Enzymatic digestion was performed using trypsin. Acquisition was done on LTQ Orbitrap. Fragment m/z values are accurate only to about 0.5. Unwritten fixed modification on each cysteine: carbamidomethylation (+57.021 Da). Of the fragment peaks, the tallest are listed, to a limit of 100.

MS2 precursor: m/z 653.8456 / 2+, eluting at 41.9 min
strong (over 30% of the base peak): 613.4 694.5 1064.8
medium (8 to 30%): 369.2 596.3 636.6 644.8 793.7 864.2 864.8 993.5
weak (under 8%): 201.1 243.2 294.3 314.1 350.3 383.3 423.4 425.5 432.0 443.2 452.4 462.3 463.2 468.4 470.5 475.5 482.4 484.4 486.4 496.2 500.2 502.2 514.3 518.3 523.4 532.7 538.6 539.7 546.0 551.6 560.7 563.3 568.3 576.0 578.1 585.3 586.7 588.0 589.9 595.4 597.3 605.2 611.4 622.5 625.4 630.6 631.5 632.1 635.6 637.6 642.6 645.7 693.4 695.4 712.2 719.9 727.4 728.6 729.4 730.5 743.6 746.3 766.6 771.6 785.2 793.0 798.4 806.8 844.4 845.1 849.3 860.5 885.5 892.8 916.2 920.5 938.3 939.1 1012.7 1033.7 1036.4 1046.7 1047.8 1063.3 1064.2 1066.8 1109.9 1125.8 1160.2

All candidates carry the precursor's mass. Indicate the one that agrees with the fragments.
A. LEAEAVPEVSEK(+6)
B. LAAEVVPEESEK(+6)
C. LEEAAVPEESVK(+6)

A
Matched b and y ions stand at 15 for A, 4 for B and 11 for C.

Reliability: high, 99%
Peak annotations: 243.2 b2 | 314.1 b3 | 369.2 y3 | 443.2 b4 | 514.3 b5 | 585.3 a6 | 595.4 b6-H2O | 596.3 b6-NH3 | 613.4 b6 | 644.8 precursor-H2O++ | 694.5 y6 | 695.4 y6 isotope | 793.7 y7 | 864.2 y8 | 920.5 b9-H2O | 993.5 y9 | 1046.7 y10-H2O | 1047.8 y10-H2O isotope | 1064.8 y10